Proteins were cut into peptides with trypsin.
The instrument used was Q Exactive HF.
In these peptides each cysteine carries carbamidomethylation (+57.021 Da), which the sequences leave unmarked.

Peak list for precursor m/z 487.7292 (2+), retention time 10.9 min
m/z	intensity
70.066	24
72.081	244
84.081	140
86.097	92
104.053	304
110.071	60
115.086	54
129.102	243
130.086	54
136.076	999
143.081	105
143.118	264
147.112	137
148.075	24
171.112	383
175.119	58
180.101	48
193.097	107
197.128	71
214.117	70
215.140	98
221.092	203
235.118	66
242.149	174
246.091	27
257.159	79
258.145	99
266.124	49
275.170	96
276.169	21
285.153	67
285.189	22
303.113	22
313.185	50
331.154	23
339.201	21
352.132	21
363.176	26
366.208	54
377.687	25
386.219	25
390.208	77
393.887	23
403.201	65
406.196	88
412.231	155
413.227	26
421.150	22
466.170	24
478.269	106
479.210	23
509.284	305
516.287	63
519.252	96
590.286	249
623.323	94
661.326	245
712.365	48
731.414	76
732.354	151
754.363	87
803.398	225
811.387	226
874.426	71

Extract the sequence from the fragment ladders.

The precursor ion (m/z 487.7292, charge 2+) has a neutral mass of 973.444 Da.

For the y series, read from the C-terminus and start from water plus a proton (19.018):
y1 147.112: +128.094 = K
y2 275.170: +128.058 = Q
y3 412.231: +137.061 = H
y4 509.284: +97.053 = P
y5 623.323: +114.039 = N
y6 754.363: +131.040 = M
y7 811.387: +57.024 = G
Step from the last y ion to MH+: 163.06 = Y

b ions, from the N-terminus, starting at a proton (1.007):
b2 221.092: +220.085 = a gap that fits G + Y (order open)
b3 352.132: +131.040 = M
b4 466.170: +114.038 = N

The peptide assignment is YGMNPHQK, for which the calculated mass is 973.444 Da.

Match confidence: high
Matched peaks: 70.066 = imm(P), 84.081 = imm(K-17), 104.053 = imm(M), 110.071 = imm(H), 129.102 = y1-18, 130.086 = y1-17, 136.076 = imm(Y), 147.112 = y1, 193.097 = a2, 221.092 = b2, 235.118 = int(PH), 246.091 = int(MN), 257.159 = y2-18, 258.145 = y2-17, 266.124 = int(HQ), 275.170 = y2, 303.113 = int(GMN), 352.132 = b3, 363.176 = int(PHQ), 377.687 = y6^2+, 406.196 = y7^2+, 412.231 = y3, 466.170 = b4, 479.210 = precursor-17^2+, 509.284 = y4, 623.323 = y5, 754.363 = y6, 811.387 = y7